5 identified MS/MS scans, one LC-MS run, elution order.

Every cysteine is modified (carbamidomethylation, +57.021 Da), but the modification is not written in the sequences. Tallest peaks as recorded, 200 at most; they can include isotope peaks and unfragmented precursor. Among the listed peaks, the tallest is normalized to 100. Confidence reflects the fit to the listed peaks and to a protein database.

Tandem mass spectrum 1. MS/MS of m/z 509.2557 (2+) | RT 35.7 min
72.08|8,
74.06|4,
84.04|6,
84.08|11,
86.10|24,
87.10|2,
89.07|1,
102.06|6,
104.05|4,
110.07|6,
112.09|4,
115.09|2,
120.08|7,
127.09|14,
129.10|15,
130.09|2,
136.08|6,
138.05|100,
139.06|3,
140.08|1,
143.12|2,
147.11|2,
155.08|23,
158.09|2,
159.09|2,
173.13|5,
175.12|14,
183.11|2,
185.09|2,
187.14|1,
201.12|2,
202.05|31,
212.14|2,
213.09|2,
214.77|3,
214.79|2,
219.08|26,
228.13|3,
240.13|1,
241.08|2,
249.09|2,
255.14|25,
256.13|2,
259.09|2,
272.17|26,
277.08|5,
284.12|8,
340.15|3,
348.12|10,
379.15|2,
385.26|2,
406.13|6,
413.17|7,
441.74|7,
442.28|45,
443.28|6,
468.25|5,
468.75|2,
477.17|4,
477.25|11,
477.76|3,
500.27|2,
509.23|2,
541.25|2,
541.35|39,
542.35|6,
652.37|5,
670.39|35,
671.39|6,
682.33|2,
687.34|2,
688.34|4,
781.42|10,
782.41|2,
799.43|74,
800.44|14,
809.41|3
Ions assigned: 175.12 = y1+, 272.17 = y2+, 385.26 = y3+, 442.28 = y4+, 541.35 = y5+, 670.39 = y6+, 799.43 = y7+, 219.08 = b2+, 348.12 = b3+, 477.17 = b4+, 158.09 = y1-NH3+, 255.14 = y2-NH3+, 652.37 = y6-H2O+, 781.42 = y7-H2O+, 782.41 = y7-NH3+, 155.08 = b2-CH4SO+, 284.12 = b3-CH4SO+, 413.17 = b4-CH4SO+, 477.25 = precursor-CH4SO++, 241.08 = int(EE-H2O), 249.09 = int(M(+15.99)E-CO), 259.09 = int(EE), 277.08 = int(M(+15.99)E), 406.13 = int(M(+15.99)EE), 72.08 = imm. V, 84.04 = imm. E-H2O, 86.10 = imm. L/I, 102.06 = imm. E, 104.05 = imm. M, 112.09 = imm. R-NH3, 87.10 = imm. L/I isotope, 443.28 = y4+ isotope, 477.76 = precursor-CH4SO++ isotope, 542.35 = y5+ isotope, 671.39 = y6+ isotope, 800.44 = y7+ isotope
Proposed peptide: AM(+15.99)EEVGLPR
Confidence in the match: very strong, 99%

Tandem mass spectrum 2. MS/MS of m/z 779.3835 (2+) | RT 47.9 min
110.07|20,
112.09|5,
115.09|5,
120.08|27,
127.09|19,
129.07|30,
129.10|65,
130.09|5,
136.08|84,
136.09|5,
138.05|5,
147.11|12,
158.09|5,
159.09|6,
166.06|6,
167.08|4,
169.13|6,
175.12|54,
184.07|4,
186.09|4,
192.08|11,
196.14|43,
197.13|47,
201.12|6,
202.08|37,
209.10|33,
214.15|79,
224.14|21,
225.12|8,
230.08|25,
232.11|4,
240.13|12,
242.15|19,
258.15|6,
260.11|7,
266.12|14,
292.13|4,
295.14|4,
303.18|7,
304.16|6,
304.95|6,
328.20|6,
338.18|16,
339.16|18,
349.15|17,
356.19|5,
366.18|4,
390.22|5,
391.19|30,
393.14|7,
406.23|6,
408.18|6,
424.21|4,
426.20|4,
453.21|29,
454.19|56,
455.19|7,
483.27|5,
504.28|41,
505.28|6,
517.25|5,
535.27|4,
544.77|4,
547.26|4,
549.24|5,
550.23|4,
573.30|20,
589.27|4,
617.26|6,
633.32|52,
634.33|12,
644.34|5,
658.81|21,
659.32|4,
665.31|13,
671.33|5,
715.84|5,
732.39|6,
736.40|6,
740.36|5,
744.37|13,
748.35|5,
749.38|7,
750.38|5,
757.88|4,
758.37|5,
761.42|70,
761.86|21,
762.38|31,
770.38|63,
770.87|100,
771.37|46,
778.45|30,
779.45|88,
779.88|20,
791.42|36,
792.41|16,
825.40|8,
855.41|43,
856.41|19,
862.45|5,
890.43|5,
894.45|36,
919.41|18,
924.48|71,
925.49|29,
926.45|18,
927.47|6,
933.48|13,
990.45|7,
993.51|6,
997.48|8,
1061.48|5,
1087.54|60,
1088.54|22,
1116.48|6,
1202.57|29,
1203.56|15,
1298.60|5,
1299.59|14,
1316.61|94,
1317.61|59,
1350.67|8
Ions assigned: 175.12 = y1+, 304.16 = y2+, 391.19 = y3+, 504.28 = y4+, 633.32 = y5+, 761.42 = y6+, 924.48 = y7+, 1087.54 = y8+, 1202.57 = y9+, 1316.61 = y10+, 658.81 = y10++, 242.15 = b2+, 356.19 = b3+, 158.09 = y1-NH3+, 535.27 = y8-H2O++, 1298.60 = y10-H2O+, 1299.59 = y10-NH3+, 224.14 = b2-H2O+, 225.12 = b2-NH3+, 338.18 = b3-H2O+, 339.16 = b3-NH3+, 453.21 = b4-H2O+, 454.19 = b4-NH3+, 617.26 = b5-NH3+, 214.15 = a2+, 328.20 = a3+, 770.38 = precursor-H2O++, 770.87 = precursor-NH3++, 201.12 = int(LS), 202.08 = int(ND-CO), 230.08 = int(ND), 240.13 = int(KE-H2O), 258.15 = int(KE), 393.14 = int(NDY), 112.09 = imm. R-NH3, 136.08 = imm. Y, 455.19 = b4-NH3+ isotope, 505.28 = y4+ isotope, 634.33 = y5+ isotope, 771.37 = precursor-NH3++ isotope, 925.49 = y7+ isotope, 1088.54 = y8+ isotope, 1203.56 = y9+ isotope, 1317.61 = y10+ isotope
Proposed peptide: QINDYYKELSER
Confidence in the match: very strong, 99%

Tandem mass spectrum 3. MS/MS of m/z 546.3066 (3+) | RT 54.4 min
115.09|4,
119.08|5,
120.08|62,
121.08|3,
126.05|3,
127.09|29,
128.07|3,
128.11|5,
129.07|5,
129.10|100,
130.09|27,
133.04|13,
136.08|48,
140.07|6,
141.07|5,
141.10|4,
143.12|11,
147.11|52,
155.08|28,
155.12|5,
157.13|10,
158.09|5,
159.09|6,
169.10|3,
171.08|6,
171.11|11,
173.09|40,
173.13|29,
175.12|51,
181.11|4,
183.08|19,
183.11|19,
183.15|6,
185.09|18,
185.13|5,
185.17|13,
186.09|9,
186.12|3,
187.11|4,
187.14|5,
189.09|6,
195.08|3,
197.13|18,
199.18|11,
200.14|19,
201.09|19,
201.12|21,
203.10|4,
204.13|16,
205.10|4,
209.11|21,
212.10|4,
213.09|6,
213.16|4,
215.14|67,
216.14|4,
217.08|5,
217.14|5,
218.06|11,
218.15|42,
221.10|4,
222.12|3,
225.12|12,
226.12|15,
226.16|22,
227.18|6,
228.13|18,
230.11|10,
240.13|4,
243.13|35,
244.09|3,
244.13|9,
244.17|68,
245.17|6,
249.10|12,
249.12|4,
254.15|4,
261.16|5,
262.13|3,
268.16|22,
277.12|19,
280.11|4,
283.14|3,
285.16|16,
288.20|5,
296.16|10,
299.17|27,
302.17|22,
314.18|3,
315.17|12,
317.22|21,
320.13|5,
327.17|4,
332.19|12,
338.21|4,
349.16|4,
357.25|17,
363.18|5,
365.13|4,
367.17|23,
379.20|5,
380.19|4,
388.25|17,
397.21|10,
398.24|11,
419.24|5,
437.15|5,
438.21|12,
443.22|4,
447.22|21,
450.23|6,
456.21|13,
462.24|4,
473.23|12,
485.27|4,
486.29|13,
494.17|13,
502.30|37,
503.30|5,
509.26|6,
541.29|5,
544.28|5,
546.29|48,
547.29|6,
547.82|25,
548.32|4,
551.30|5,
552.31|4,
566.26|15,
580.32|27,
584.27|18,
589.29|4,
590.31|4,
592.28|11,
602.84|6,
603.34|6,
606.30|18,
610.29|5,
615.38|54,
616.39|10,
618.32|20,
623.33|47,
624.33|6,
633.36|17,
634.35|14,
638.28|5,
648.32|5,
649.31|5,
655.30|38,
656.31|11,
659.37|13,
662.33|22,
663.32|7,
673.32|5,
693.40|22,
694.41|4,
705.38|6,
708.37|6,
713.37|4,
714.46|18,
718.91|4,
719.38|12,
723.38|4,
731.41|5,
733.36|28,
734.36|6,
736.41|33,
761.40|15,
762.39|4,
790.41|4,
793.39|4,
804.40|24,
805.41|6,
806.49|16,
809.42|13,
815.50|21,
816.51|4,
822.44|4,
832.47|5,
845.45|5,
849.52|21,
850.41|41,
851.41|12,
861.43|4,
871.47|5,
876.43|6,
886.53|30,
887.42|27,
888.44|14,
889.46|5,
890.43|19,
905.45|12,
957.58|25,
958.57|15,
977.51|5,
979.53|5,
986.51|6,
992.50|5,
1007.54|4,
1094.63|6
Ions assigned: 147.11 = y1+, 218.15 = y2+, 317.22 = y3+, 388.25 = y4+, 502.30 = y5+, 615.38 = y6+, 714.46 = y7+, 815.50 = y8+, 886.53 = y9+, 957.58 = y10+, 1094.63 = y11+, 718.91 = y14++, 201.09 = b2+, 129.10 = y1-H2O+, 130.09 = y1-NH3+, 200.14 = y2-H2O+, 201.12 = y2-NH3+, 485.27 = y5-NH3+, 602.84 = y12-H2O++, 183.08 = b2-H2O+, 296.16 = b3-H2O+, 397.21 = b4-H2O+, 662.33 = b6-H2O+, 663.32 = b6-NH3+, 733.36 = b7-H2O+, 804.40 = b8-H2O+, 905.45 = b9-H2O+, 173.09 = a2+, 285.16 = int(NAV), 299.17 = int(LNA), 349.16 = int(TQH-H2O), 367.17 = int(TQH), 398.24 = int(VLNA), 438.21 = int(TQHA), 503.30 = y5+ isotope, 603.34 = y12-H2O++ isotope, 616.39 = y6+ isotope, 734.36 = b7-H2O+ isotope, 805.41 = b8-H2O+ isotope, 816.51 = y8+ isotope
Proposed peptide: EAITQHAATVLNAVAK
Confidence in the match: very strong, 99%
Probable second peptide in the scan: ETDKQALGCFELPK, charge 3, m/z 545.94; its peaks: 244.17 = y2+, 357.25 = y3+, 486.29 = y4+, 633.36 = y5+, 673.32 = b6+, 793.39 = y6+

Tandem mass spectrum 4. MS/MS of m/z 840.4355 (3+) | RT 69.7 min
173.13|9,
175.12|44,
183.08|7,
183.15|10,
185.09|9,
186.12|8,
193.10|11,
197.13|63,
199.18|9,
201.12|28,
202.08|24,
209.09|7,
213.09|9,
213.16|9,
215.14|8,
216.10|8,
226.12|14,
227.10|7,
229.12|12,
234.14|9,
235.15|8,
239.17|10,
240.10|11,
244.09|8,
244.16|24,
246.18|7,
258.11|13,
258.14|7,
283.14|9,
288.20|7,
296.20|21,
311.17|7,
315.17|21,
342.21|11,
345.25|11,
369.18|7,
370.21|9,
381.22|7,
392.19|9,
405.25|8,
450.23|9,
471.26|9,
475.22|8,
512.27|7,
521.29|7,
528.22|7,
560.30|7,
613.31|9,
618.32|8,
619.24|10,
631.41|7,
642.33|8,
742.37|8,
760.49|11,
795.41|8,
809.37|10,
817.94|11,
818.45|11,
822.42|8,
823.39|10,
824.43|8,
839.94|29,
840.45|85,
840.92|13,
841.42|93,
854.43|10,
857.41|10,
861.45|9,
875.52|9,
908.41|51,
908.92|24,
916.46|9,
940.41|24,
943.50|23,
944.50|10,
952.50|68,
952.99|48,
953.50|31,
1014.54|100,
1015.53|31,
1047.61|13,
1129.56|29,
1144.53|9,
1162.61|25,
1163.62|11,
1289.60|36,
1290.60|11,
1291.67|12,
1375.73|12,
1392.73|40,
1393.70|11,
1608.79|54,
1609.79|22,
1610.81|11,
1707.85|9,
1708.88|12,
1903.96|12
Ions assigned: 246.18 = y2+, 345.25 = y3+, 173.13 = y3++, 760.49 = y7+, 875.52 = y8+, 1047.61 = y10+, 1162.61 = y11+, 1291.67 = y12+, 1392.73 = y13+, 1608.79 = y15+, 1707.85 = y16+, 854.43 = y16++, 1903.96 = y18+, 952.50 = y18++, 943.50 = y18-H2O++, 795.41 = b8-NH3+, 296.20 = int(PVV), 315.17 = int(LSN), 512.27 = int(PVVSE), 1163.62 = y11+ isotope, 1609.79 = y15+ isotope
Proposed peptide: VALSNMPVVSETEDTADSSLKVVK
Confidence in the match: strong, 90%

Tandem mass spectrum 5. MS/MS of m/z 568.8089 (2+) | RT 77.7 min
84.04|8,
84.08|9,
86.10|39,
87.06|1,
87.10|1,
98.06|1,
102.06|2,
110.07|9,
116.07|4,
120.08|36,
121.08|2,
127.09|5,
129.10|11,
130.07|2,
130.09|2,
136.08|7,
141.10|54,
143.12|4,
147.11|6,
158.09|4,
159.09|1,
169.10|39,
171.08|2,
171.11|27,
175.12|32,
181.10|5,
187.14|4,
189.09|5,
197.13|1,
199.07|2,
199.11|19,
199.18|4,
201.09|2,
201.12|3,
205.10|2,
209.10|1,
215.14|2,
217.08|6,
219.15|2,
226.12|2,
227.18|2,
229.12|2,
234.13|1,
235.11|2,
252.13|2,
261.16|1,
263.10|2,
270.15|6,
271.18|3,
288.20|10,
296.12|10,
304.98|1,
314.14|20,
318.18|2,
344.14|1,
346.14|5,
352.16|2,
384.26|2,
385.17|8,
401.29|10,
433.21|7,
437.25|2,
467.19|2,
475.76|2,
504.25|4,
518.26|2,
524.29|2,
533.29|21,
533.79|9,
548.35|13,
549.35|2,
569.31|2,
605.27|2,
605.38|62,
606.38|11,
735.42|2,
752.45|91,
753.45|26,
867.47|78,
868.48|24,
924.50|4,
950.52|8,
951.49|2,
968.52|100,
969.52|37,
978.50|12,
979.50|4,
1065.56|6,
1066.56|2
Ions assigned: 175.12 = y1+, 288.20 = y2+, 401.29 = y3+, 548.35 = y4+, 605.38 = y5+, 752.45 = y6+, 867.47 = y7+, 968.52 = y8+, 1065.56 = y9+, 533.29 = y9++, 169.10 = b2+, 270.15 = b3+, 385.17 = b4+, 158.09 = y1-NH3+, 271.18 = y2-NH3+, 384.26 = y3-NH3+, 735.42 = y6-NH3+, 951.49 = y8-NH3+, 475.76 = y8-H2O++, 524.29 = y9-H2O++, 252.13 = b3-H2O+, 141.10 = a2+, 171.11 = int(PT-CO), 181.10 = int(PT-H2O), 189.09 = int(TD-CO), 199.07 = int(TD-H2O), 199.11 = int(PT), 199.18 = int(LL-CO), 205.10 = int(FG), 217.08 = int(TD), 227.18 = int(LL), 235.11 = int(DF-CO), 261.16 = int(FL), 263.10 = int(DF), 296.12 = int(PTD-H2O), 314.14 = int(PTD), 318.18 = int(GFL), 352.16 = int(FGF), 467.19 = int(DFGF), 86.10 = imm. L/I, 120.08 = imm. F, 87.10 = imm. L/I isotope, 121.08 = imm. F isotope, 533.79 = y9++ isotope, 549.35 = y4+ isotope, 606.38 = y5+ isotope, 753.45 = y6+ isotope, 868.48 = y7+ isotope, 969.52 = y8+ isotope
Proposed peptide: APTDFGFLLR
Confidence in the match: very strong, 99%

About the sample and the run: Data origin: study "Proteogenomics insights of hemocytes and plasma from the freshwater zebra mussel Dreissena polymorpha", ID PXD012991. Organism: Dreissena polymorpha. Digestion of the proteins employed trypsin. Acquisition instrument: Q Exactive.